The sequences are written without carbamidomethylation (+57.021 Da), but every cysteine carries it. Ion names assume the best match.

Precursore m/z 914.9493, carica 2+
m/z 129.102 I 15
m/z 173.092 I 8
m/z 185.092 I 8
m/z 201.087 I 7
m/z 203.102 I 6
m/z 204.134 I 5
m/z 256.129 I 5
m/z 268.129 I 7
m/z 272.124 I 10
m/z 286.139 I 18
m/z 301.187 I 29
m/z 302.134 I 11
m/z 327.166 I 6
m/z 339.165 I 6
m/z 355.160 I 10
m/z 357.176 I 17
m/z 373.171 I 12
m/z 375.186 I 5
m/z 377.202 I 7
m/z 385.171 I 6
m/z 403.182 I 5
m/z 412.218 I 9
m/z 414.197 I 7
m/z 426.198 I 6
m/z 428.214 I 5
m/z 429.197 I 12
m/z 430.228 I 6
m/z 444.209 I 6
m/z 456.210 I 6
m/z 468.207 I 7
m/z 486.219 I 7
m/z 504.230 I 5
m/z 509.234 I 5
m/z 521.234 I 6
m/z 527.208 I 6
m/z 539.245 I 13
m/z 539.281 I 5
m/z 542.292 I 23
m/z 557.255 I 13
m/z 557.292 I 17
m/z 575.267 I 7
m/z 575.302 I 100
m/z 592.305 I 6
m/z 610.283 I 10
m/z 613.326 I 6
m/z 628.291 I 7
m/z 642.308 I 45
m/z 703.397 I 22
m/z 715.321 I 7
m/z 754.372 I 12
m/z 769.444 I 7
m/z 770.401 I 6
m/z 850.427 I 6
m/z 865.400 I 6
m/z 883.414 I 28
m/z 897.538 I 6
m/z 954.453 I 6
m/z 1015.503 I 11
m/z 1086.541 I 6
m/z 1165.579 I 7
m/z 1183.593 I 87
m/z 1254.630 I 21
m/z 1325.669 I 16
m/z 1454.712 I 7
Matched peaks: y1-H2O+ = 129.102; int TA = 173.092; b2-H2O+ = 185.092; int AE = 201.087; b2+ = 203.102; y2+ = 204.134; int AEA = 272.124; b3-H2O+ = 286.139; y3+ = 301.187; int TAE = 302.134; int PATG = 327.166; b4-H2O+ = 357.176; int TAEA = 373.171; b4+ = 375.186; int TTAE = 403.182; y4-H2O+ = 412.218; int PATGS = 414.197; int SKPD = 428.214; y4+ = 430.228; b5-H2O+ = 486.219; b5+ = 504.230; int PATGSK = 542.292; b6-H2O+ = 557.255; b6+ = 575.267; y12++ = 592.305; b7-H2O+ = 628.291; y6+ = 642.308; y16-H2O++ = 754.372; y7+ = 770.401; b11-H2O+ = 954.453; y10+ = 1015.503; y11+ = 1086.541; y12-H2O+ = 1165.579; y12+ = 1183.593; y13+ = 1254.630; y14+ = 1325.669; y15+ = 1454.712
Top hit: TTTAEAAPATGSKPDEPGK
Conf.: confident, 99%
Other contenders: nothing close
Modified residues: none
Mass error: -0.5 ppm
Taxon: Homo sapiens
Stretches of unproven order: T3-A4, T10-S12, P14-D15, G18-K19

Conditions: Origin (species): Homo sapiens. Experimental condition: clinical group: histologically normal; time: fetal; material: brain; extract: basic reversed-phase peptide fractionation; method: basic reversed-phase fractionation, LTQ Orbitrap Elite; fraction: 15. Fragmentation used: HCD.